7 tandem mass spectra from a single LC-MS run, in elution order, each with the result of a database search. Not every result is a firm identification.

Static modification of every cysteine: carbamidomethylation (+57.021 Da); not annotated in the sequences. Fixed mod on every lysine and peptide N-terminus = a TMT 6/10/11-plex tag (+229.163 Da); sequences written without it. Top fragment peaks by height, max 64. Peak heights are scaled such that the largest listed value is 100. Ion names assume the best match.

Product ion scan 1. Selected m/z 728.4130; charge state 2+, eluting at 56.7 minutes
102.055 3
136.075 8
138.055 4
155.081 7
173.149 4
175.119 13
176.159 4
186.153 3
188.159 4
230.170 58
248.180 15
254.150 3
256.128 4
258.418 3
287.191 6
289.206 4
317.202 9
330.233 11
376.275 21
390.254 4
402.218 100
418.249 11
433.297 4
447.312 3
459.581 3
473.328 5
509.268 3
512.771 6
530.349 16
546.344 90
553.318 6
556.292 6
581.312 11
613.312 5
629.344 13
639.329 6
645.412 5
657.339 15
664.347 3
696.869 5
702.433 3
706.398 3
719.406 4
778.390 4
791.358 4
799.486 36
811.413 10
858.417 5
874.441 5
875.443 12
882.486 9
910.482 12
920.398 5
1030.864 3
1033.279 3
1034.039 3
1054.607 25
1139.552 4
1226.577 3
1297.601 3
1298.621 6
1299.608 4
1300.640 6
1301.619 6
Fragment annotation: 376.275 y1 | 433.297 y2 | 546.344 y3 | 645.412 y4 | 702.433 y5 | 799.486 y6 | 1054.607 y9 | 287.191 b1 | 402.218 b2 | 556.292 b4 | 657.339 b5 | 811.413 b7 | 910.482 b8 | 639.329 b5-H2O | 629.344 a5 | 882.486 a8 | 719.406 precursor-H2O++ | 155.081 int PG | 254.150 int PGV | 256.128 int PGT | 509.268 int PGTPGV | 230.170 tag ion
Top candidate: GDPGTPGVP[Oxidation]GK 90%
Modifications: oxidation on P9
Matched intensity: 65%
Bonds covered: 9 of 10
Protein's organism: Mus musculus

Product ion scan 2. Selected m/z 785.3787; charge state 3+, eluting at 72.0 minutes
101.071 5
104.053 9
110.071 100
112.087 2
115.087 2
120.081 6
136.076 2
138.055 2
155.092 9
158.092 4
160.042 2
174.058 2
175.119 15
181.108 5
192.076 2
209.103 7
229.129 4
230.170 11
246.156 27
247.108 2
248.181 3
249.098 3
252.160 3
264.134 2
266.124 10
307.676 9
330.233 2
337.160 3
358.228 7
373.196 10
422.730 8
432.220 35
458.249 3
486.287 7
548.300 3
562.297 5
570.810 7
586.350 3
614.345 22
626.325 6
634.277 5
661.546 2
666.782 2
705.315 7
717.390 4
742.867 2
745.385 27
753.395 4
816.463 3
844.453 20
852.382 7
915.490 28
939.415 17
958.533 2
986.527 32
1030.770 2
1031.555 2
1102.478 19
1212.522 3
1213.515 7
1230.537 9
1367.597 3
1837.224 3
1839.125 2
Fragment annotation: 175.119 y1 | 246.156 y2 | 432.220 y4 | 634.277 y6 | 705.315 y7 | 852.382 y8 | 939.415 y9 | 1102.478 y10 | 1230.537 y11 | 1367.597 y12 | 358.228 b1 | 486.287 b2 | 614.345 b3 | 745.385 b4 | 844.453 b5 | 915.490 b6 | 986.527 b7 | 562.297 b8++ | 626.325 b9++ | 158.092 y1-NH3 | 229.129 y2-NH3 | 1212.522 y11-H2O | 1213.515 y11-NH3 | 742.867 b11-NH3++ | 330.233 a1 | 586.350 a3 | 717.390 a4 | 816.463 a5 | 958.533 a7 | 181.108 int AH-CO | 209.103 int AH | 266.124 int HQ | 337.160 int AHQ | 101.071 imm Q | 104.053 imm M | 110.071 imm H | 112.087 imm R-NH3 | 120.081 imm F | 136.076 imm Y | 230.170 tag ion
Top candidate: QQQMVAAHQYSFASDGEAR isolated at M+1 99%
Modifications: only the fixed ones
Matched intensity: 84%
Bonds covered: 16 of 18
Protein's organism: Mus musculus

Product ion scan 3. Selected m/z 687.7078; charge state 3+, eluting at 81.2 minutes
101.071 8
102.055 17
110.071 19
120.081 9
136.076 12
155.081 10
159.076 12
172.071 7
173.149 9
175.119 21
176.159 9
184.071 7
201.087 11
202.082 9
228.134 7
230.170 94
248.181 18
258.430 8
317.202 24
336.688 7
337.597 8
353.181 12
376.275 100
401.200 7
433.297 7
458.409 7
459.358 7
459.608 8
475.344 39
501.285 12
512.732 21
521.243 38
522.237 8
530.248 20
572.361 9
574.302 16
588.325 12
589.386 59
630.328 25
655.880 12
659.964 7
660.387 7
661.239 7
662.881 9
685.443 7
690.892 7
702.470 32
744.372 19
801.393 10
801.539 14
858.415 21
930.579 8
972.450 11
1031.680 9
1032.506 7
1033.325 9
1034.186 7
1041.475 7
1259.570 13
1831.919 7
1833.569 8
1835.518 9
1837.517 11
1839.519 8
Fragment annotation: 376.275 y1 | 475.344 y2 | 589.386 y3 | 702.470 y4 | 801.539 y5 | 930.579 y6 | 317.202 b1 | 501.285 b3 | 630.328 b4 | 744.372 b5 | 801.393 b6 | 858.415 b7 | 972.450 b8 | 1259.570 b11 | 572.361 y3-NH3 | 685.443 y4-NH3 | 1041.475 b9-H2O | 159.076 int SA | 172.071 int NG | 184.071 int NS-H2O | 201.087 int AE | 202.082 int NS | 228.134 int LN | 102.055 imm E | 230.170 tag ion
Top candidate: SPSENGGNSAEVLNVK isolated at M+1 99%
Modifications: only the fixed ones
Matched intensity: 57%
Bonds covered: 13 of 15
Protein's organism: Mus musculus

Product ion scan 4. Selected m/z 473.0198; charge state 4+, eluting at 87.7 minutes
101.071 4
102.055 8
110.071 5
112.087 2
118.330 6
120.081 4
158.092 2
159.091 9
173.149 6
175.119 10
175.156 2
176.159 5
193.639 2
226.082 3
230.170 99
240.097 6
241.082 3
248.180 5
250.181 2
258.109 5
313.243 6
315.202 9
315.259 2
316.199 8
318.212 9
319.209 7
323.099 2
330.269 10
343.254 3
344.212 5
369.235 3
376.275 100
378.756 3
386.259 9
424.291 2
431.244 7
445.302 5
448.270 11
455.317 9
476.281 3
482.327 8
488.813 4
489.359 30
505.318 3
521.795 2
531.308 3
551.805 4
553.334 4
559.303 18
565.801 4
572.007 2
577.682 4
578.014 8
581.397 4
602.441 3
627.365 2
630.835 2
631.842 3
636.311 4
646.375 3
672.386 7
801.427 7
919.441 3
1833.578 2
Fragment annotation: 376.275 y1 | 489.359 y2 | 602.441 y3 | 344.212 b1 | 431.244 b2 | 559.303 b3 | 672.386 b4 | 801.427 b5 | 531.308 a3 | 101.071 imm Q | 102.055 imm E | 230.170 tag ion
Top candidate: NSQLEQENNLLK isolated at M+1 99%
Modifications: only the fixed ones
Matched intensity: 55%
Bonds covered: 8 of 11
Protein's organism: Mus musculus

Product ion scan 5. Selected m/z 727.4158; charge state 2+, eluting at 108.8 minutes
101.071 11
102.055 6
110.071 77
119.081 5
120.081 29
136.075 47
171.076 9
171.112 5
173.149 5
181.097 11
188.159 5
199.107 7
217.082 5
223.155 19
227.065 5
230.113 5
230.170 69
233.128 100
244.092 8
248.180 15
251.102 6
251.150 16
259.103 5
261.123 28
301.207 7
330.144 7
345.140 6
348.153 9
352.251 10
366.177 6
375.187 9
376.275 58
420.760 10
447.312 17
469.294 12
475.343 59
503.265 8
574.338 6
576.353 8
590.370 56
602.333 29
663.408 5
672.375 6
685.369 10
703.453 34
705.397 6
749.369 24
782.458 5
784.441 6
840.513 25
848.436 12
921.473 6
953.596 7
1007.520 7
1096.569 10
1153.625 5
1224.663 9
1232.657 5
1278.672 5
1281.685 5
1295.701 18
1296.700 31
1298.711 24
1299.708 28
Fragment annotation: 376.275 y1 | 447.312 y2 | 782.458 y5 | 1153.625 y8 | 301.207 b1 | 672.375 b4 | 1007.520 b7 | 102.055 imm E | 230.170 tag ion
Top candidate: ALEEALEAK + a sodium ion in place of a proton (+21.982 Da) (site open) 40%

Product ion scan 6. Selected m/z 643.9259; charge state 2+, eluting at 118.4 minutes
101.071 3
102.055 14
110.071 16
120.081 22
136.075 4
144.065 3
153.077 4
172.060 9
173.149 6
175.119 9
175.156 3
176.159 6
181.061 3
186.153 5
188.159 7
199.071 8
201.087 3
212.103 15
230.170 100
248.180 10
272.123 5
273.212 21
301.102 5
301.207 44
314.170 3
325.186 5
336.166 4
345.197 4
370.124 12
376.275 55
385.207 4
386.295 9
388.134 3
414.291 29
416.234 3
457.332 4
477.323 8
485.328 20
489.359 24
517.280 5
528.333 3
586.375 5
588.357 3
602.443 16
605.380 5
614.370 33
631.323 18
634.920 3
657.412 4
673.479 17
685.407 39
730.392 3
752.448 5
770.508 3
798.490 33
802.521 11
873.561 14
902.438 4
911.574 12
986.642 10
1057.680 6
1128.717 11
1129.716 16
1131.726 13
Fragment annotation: 376.275 y1 | 489.359 y2 | 602.443 y3 | 673.479 y4 | 802.521 y5 | 873.561 y6 | 986.642 y7 | 301.207 b1 | 414.291 b2 | 485.328 b3 | 614.370 b4 | 685.407 b5 | 798.490 b6 | 911.574 b7 | 273.212 a1 | 386.295 a2 | 457.332 a3 | 586.375 a4 | 657.412 a5 | 634.920 precursor-H2O++ | 201.087 int AE | 272.123 int AEA | 314.170 int LAE | 385.207 int LAEA | 102.055 imm E | 230.170 tag ion
Top candidate: ALAEAILK 90%; ALAEALIK 10%
Mass alone cannot separate the I and L versions.
Modifications: only the fixed ones
Matched intensity: 66%
Bonds covered: 7 of 7

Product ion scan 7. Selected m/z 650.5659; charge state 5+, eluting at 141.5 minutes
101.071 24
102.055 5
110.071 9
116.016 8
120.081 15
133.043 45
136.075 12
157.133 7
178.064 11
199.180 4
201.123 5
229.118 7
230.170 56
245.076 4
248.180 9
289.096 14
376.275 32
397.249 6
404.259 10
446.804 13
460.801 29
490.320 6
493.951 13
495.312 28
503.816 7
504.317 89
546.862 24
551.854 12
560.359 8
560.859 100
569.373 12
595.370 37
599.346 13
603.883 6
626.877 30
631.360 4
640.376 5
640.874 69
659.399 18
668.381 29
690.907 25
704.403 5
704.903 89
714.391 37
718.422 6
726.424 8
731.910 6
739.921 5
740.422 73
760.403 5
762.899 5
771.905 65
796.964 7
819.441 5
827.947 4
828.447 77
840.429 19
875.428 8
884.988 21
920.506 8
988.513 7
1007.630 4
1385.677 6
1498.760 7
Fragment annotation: 376.275 y1 | 668.381 y3 | 840.429 y5 | 599.346 y6++ | 714.391 y8++ | 771.905 y9++ | 828.447 y10++ | 884.988 y11++ | 920.506 y12++ | 404.259 b3++ | 460.801 b4++ | 1007.630 b5 | 504.317 b5++ | 560.859 b6++ | 640.874 b7++ | 704.903 b8++ | 740.422 b9++ | 796.964 b10++ | 762.899 y9-H2O++ | 819.441 y10-H2O++ | 495.312 b5-H2O++ | 551.854 b6-H2O++ | 731.910 b9-NH3++ | 201.123 int IS | 229.118 int LD | 245.076 int DE | 289.096 int CQ | 631.360 int TKGD | 101.071 imm Q | 102.055 imm E | 133.043 imm C(cam) | 136.075 imm Y | 230.170 tag ion
Top candidate: KYGISLCQAILDETKGDYEK isolated at M+1 99%
Modifications: only the fixed ones
Matched intensity: 75%
Bonds covered: 14 of 19
Protein's organism: Mus musculus

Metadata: The analysed material came from Mus musculus. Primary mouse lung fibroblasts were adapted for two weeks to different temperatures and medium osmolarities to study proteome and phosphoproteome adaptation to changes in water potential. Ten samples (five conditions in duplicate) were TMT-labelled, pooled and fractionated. The protease used was trypsin. Run on Q Exactive, fragmented with HCD.